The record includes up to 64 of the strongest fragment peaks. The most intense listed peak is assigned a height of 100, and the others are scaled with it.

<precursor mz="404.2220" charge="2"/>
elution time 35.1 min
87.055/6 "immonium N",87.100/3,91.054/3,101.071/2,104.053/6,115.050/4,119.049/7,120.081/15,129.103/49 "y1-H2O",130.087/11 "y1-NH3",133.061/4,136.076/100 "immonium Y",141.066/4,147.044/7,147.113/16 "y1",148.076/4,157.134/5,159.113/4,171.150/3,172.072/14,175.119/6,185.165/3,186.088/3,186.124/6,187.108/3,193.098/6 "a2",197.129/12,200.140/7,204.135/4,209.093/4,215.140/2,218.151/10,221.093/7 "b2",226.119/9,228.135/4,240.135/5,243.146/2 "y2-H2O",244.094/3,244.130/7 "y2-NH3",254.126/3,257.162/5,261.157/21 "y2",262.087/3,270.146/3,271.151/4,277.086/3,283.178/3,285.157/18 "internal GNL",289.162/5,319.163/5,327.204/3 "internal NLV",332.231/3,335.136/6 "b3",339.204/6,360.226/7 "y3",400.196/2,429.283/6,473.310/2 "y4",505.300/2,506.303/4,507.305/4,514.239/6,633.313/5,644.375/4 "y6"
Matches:
#1 YGNLVNK	0.99
Chemical formula: C36H58N10O11 | Calculated mass: 806.4287 Da | Error: +1.0 ppm | Matched intensity: 53% | Taxon: Fusobacterium nucleatum | Neutral mass: 806.429 Da

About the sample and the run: This sample is of Fusobacterium nucleatum subsp. nucleatum ATCC 23726 origin. The study maps transcript 5' and 3' ends in Fusobacterium nucleatum and characterises FoxJ, a sigma E-dependent small RNA. Proteomics compared cells overexpressing FoxJ from a plasmid with empty-plasmid controls, by analysis of an excised SDS gel band and by label-free total proteome analysis. Conditions of this sample: strain: ATCC 23726; material: cells; genome: NZ_CP028109.1. Digestion was done with trypsin. Fragmentation: HCD; instrument: Orbitrap Fusion.